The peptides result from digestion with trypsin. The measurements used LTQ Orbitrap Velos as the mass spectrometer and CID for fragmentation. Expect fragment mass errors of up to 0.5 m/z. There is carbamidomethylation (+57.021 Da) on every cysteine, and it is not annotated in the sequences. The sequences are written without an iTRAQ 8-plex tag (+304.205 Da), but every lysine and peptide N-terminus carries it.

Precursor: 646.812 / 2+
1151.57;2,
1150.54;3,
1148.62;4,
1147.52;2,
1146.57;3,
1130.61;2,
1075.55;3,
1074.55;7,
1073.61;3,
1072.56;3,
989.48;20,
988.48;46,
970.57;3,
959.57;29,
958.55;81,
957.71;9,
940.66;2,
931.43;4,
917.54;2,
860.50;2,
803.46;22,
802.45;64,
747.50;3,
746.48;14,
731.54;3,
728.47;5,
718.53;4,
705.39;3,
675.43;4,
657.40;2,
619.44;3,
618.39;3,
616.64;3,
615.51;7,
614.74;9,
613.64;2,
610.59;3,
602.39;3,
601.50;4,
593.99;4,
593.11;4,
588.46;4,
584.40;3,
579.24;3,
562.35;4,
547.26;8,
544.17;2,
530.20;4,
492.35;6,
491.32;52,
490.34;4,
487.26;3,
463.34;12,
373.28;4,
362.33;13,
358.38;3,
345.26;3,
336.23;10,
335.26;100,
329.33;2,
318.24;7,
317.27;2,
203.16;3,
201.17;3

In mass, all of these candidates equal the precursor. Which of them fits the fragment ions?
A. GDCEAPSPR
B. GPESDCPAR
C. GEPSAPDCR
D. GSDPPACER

The answer is C.

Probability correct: 99%
Explained peaks:
- y2-H2O, 317.27
- y2-NH3, 318.24
- y2, 335.26
- b1, 362.33
- a2, 463.34
- b2, 491.32
- b2 13C, 492.35
- y4, 547.26
- b3, 588.46
- y5, 618.39
- b4-H2O, 657.40
- b4, 675.43
- y6, 705.39
- b5-H2O, 728.47
- b5, 746.48
- b5 13C, 747.50
- y7, 802.45
- y7 13C, 803.46
- y8, 931.43
- b7, 958.55
- b7 13C, 959.57